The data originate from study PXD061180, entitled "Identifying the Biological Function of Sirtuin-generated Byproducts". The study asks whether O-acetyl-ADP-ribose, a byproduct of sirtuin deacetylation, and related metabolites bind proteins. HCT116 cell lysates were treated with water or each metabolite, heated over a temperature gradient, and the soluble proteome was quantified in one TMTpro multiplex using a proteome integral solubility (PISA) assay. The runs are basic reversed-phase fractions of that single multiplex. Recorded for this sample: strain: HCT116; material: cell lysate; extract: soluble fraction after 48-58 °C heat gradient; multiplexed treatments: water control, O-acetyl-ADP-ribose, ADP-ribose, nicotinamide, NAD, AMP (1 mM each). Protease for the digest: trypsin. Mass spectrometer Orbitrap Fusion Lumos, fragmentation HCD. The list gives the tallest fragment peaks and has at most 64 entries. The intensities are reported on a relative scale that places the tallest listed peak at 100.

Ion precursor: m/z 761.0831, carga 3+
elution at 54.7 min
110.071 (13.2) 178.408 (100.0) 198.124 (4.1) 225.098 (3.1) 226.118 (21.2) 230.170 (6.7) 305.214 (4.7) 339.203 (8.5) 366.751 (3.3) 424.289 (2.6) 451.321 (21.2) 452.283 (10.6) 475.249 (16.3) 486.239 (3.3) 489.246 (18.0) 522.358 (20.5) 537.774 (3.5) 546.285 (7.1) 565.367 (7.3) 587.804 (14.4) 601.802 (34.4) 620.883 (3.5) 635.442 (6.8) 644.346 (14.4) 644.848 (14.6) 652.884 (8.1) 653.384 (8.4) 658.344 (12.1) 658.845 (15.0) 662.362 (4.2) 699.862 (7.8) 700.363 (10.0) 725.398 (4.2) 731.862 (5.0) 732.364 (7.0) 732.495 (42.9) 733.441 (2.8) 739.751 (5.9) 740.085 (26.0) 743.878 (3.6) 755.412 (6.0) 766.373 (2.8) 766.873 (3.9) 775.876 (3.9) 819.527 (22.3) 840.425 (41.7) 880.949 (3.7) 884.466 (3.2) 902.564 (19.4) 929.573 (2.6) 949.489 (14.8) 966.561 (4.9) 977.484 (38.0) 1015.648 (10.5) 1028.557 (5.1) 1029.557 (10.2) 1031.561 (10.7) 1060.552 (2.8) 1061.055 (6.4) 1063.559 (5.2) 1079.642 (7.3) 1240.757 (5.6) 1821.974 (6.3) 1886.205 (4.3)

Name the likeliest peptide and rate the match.
- (tmtpro)-FIC(cam)DHPQIM(ox)SPLAK(tmtpro): 99%

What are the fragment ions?
451.321 y1, 522.358 y2, 635.442 y3, 732.495 y4, 366.751 y4^2, 819.527 y5, 966.561 y6, 1079.642 y7, 652.884 y9^2, 452.283 b1, 565.367 b2, 725.398 b3, 840.425 b4, 977.484 b5, 489.246 b5^2, 537.774 b6^2, 601.802 b7^2, 658.344 b8^2, 731.862 b9^2, 902.564 y6-CH4SO, 1015.648 y7-CH4SO, 1240.757 y9-CH4SO, 620.883 y9-CH4SO^2, 766.373 b10-H2O^2, 424.289 a1, 949.489 a5, 739.751 prec-CH4SO^3, 755.412 prec-NH3^3, 198.124 int PQ-CO, 226.118 int PQ, 339.203 int PQI, 486.239 int PQIM(ox), 110.071 imm H, 305.214 intact tag, 653.384 y9^2 isotope, 658.845 b8^2 isotope, 732.364 b9^2 isotope, 766.873 b10-H2O^2 isotope

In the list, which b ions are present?
b1, b2, b3, b4, b5, b6, b7, b8 and b9.

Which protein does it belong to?
Lysine--tRNA ligase (KARS1, Q15046), residues 461 to 474.